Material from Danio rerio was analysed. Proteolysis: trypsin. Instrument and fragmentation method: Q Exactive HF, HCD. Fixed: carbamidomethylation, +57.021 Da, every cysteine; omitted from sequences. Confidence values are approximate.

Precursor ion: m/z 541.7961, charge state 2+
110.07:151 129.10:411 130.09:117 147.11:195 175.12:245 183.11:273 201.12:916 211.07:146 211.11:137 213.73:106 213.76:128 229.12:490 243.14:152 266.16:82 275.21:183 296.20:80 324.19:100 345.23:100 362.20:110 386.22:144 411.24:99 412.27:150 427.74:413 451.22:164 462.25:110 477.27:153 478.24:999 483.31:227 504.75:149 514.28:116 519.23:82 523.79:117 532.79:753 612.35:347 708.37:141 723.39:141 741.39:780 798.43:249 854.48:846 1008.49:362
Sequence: EVIEEAHKK (very strong, 99%)
Mods: none; Elemental formula: C47H79N13O16; Calculated monoisotopic mass: 1081.5768 Da; From protein: Ethanolamine-phosphate phospho-lyase (etnppl, Q7SY54); Neutral mass: 1081.578 Da; Order taken from the database: none
Peak labels:
a2	201.12
y7	854.48
y6	741.39
parent-H2O^2+	532.79
b2	229.12
y7^2+	427.74
y1-H2O	129.10
y5	612.35
y4	483.31
y1	147.11
y2	275.21
y8^2+	477.27
int(IE)	243.14
H immonium	110.07
y3	412.27
y6-H2O	723.39
b2-H2O	211.11
y1-NH3	130.09
y6-H2O^2+	362.20
b3-H2O	324.19
int(HK)	266.16